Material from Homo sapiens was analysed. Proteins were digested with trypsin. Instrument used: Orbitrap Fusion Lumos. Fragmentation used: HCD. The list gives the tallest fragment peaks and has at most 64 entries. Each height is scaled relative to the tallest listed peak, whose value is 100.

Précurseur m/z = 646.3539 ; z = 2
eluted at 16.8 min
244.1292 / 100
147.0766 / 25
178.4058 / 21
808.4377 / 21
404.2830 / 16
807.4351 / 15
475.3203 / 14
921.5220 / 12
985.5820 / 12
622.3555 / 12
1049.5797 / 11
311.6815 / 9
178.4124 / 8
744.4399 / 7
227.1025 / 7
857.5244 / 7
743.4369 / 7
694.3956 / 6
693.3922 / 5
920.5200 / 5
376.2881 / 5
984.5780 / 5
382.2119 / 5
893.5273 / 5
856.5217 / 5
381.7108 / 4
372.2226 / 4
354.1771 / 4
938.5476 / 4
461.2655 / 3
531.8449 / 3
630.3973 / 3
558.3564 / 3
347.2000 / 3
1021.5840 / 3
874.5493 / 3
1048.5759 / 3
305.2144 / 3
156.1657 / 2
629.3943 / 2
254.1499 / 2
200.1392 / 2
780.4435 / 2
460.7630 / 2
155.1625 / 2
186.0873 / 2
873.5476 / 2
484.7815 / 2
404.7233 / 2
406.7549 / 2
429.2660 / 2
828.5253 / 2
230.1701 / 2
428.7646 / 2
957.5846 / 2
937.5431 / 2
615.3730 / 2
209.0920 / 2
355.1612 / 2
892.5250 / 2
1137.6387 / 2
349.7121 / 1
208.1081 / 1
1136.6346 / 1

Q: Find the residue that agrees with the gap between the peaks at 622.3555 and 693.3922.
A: gap=71.0367; residue=alanine (A); residue mass=71.0371

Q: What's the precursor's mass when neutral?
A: Result 1290.693 Da; calc: (m/z − 1.00728) × 2.

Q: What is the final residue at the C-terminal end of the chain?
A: Glutamine, i.e. Q.

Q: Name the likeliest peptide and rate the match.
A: [TMTpro]-VAM[Oxidation]ANIQPQ (high)

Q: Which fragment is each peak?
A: 147.0766: y1 +Q | 244.1292: y2 +P | 404.2830: b1 +[TMTpro]-V | 475.3203: b2 +A | 622.3555: b3 +M[Oxidation] | 693.3922: b4 +A | 807.4351: b5 +N | 920.5200: b6 +I | 1048.5759: b7 +Q | 227.1025: y2-NH3 | 354.1771: y3-H2O | 355.1612: y3-NH3 | 558.3564: b3-CH4SO | 629.3943: b4-CH4SO | 743.4369: b5-CH4SO | 856.5217: b6-CH4SO | 984.5780: b7-CH4SO | 376.2881: a1 | 892.5250: a6 | 186.0873: AN internal | 305.2144: whole tag